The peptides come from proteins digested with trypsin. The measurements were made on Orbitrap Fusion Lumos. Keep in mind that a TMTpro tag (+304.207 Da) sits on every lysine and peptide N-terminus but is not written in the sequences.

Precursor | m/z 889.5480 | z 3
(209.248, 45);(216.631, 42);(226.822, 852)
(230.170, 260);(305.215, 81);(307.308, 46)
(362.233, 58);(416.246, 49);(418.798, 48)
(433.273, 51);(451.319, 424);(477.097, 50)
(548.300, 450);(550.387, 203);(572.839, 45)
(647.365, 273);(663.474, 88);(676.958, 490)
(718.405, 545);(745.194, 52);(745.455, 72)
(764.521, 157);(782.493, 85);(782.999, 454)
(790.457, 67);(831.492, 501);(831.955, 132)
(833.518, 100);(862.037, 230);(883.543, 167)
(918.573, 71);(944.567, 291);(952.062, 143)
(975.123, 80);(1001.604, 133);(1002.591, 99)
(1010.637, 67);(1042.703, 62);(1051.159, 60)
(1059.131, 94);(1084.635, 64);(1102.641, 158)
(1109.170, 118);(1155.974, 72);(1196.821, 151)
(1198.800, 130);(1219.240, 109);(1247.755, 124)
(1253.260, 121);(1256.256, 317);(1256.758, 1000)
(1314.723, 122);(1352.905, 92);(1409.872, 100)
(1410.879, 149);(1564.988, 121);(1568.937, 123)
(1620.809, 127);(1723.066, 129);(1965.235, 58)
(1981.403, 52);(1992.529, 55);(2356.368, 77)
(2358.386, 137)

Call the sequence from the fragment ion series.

Precursor (3+) at m/z 889.5480: neutral mass 2665.622 Da.

Take water plus a proton (19.018) as the start and read the y series from the C-terminus:
y1 451.319: +432.301 = K(+304.21)
y2 550.387: +99.068 = V
y3 663.474: +113.087 = L/I
y4 764.521: +101.047 = T
y5 1196.821: +432.300 = K(+304.21)
y 1352.905: +156.084 = tentatively R, or G + V, order unknown
y 1564.988: +212.083 = tentatively D + P, order unknown
y 1723.066: +158.078 = tentatively A + S, or G + T, order unknown
Final y -> MH+: 943.56 = a stretch that the mass alone does not identify

Here is the b series, read from the N-terminus and starting from a proton (1.007):
b1 362.233: +361.226 = G with the terminal +304.21
b2 433.273: +71.040 = A
b3 548.300: +115.027 = D
b4 647.365: +99.065 = V
b5 718.405: +71.040 = A
b6 831.492: +113.087 = L/I
b7 944.567: +113.075 = L/I
b8 1001.604: +57.037 = G
b9 1102.641: +101.037 = T
b11 1314.723: +212.082 = tentatively D + P, order unknown

Result: GADVALLGT[212.082][156.084]KTLVK, incomplete where a mass is shown. Each L may be isoleucine.

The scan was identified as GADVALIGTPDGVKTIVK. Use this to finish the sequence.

PD accounts for the 212.082 gap (calc. 212.080).
GV accounts for the 156.084 gap (calc. 156.090).
The peptide's calculated mass is 2665.620 Da.

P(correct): 0.99
Labelled peaks: 451.32 = y1 | 550.39 = y2 | 663.47 = y3 | 764.52 = y4 | 1196.82 = y5 | 1352.91 = y7 | 676.96 = y7++ | 1564.99 = y9 | 783.00 = y9++ | 833.52 = y10++ | 1723.07 = y11 | 862.04 = y11++ | 918.57 = y12++ | 975.12 = y13++ | 1010.64 = y14++ | 745.46 = y16+++ | 362.23 = b1 | 433.27 = b2 | 548.30 = b3 | 647.37 = b4 | 718.41 = b5 | 831.49 = b6 | 944.57 = b7 | 1001.60 = b8 | 1102.64 = b9 | 1314.72 = b11 | 952.06 = b14++ | 1002.59 = b15++ | 1059.13 = b16++ | 1051.16 = y15-H2O++ | 1109.17 = y16-NH3++ | 1084.64 = b9-H2O | 883.54 = precursor-H2O+++ | 305.22 = intact tag